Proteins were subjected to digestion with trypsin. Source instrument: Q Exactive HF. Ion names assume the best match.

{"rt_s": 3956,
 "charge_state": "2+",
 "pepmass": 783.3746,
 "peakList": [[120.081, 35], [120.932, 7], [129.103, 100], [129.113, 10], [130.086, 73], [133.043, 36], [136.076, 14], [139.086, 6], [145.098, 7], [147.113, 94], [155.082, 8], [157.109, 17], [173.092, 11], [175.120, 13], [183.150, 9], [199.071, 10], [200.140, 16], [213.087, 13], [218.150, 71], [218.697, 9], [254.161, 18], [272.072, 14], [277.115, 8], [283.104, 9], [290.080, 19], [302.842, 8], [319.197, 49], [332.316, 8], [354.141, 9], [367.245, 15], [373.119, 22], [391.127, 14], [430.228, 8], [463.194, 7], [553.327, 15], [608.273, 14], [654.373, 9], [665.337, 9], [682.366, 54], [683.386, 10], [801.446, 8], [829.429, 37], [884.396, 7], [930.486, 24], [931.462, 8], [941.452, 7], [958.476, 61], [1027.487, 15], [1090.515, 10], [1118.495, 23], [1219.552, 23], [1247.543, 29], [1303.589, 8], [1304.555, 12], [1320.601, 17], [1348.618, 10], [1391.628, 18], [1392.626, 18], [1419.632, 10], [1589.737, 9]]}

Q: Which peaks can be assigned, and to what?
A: 129.103 y1-H2O, 147.113 y1, 130.086 y1-NH3, 218.150 y2, 958.476 b7, 682.366 b5, 319.197 y3, 829.429 b6, 133.043 imm(C(cam)), 120.081 imm(F), 1247.543 b9, 930.486 a7, 1219.552 a9, 1118.495 b8, 373.119 internal C[+57.0215]ET-H2O, 290.080 internal EC[+57.0215], 254.161 b2, 1392.626 y11-NH3, 1391.628 y11-H2O, 200.140 y2-H2O, 553.327 b4, 367.245 b3, 272.072 internal EC[+57.0215]-H2O, 391.127 internal C[+57.0215]ET, 608.273 y5, 173.092 internal TA, 129.113 a1, 1419.632 b11, 1090.515 a8, 665.337 b5-NH3, 654.373 a5, 277.115 internal EF, 430.228 y4-H2O, 155.082 internal TA-H2O, 463.194 internal WEF, 145.098 internal TA-CO, 941.452 b7-NH3

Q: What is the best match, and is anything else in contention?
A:
1. RPIWEFEC[+57.0215]ETAK [99%]

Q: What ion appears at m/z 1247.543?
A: The peak at m/z 1247.543 comes from b9, that is, the first 9 residues (RPIWEFECE), charge 1+.

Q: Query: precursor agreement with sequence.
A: Calc. m/z 783.3745, error +0.1 ppm.

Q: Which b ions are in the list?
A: b2, b3, b4, b5, b6, b7, b8, b9 and b11.